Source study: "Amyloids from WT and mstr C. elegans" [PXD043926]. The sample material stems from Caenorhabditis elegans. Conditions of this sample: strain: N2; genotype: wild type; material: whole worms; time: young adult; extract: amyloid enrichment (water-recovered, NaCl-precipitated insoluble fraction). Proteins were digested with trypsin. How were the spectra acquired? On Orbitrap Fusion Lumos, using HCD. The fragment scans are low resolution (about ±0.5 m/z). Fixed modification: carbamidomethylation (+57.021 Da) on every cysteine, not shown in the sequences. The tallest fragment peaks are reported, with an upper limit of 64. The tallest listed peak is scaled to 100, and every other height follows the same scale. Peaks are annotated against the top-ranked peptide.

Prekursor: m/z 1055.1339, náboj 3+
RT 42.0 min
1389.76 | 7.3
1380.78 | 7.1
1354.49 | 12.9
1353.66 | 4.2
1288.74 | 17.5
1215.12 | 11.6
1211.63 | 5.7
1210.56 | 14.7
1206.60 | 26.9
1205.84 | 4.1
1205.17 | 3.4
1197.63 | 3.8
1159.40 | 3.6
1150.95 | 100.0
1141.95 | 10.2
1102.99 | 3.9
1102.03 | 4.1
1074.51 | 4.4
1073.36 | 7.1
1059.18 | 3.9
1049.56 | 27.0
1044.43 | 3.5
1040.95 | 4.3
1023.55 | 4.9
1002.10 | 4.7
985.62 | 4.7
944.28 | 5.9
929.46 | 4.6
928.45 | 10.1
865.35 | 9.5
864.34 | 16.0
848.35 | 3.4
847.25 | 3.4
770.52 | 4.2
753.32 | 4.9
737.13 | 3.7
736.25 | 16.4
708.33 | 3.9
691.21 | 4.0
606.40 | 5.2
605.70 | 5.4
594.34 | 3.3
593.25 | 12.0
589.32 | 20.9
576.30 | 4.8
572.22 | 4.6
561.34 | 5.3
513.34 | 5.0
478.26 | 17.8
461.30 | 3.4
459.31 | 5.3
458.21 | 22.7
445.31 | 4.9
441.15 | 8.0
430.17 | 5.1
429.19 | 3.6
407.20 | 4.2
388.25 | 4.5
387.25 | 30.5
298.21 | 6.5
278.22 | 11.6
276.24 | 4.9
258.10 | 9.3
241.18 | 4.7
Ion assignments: 278.22 (y2) | 478.26 (y4) | 593.25 (y5) | 1073.36 (y9) | 1210.56 (y10) | 928.45 (y17++) | 1150.95 (y21++) | 1353.66 (y24++) | 258.10 (b2) | 387.25 (b3) | 458.21 (b4) | 589.32 (b5) | 736.25 (b6) | 864.34 (b7) | 461.30 (y4-NH3) | 576.30 (y5-NH3) | 847.25 (b7-NH3) | 1141.95 (y21-H2O++ or y21-NH3++) | 388.25 (b3 13C) | 459.31 (b4 13C) | 594.34 (y5 13C) | 737.13 (b6 13C) | 865.35 (b7 13C) | 1074.51 (y9 13C) | 1211.63 (y10 13C)
Call: CPEAMFQPSFLGMESAGIHETSYN(deam)SIMK, very strong, 98%
PTMs: deamidation on N24
Calculated mass: 3162.3807 Da
Precursor mass error: -0.3 ppm
Protein: Actin-1 (act-1, P0DM41)
Position in protein: 258-285
Taxon: Caenorhabditis elegans
Order not shown by the fragments: C1-P2, P8-L11, G12-I18, E20-Y23, S25-I26, M27-K28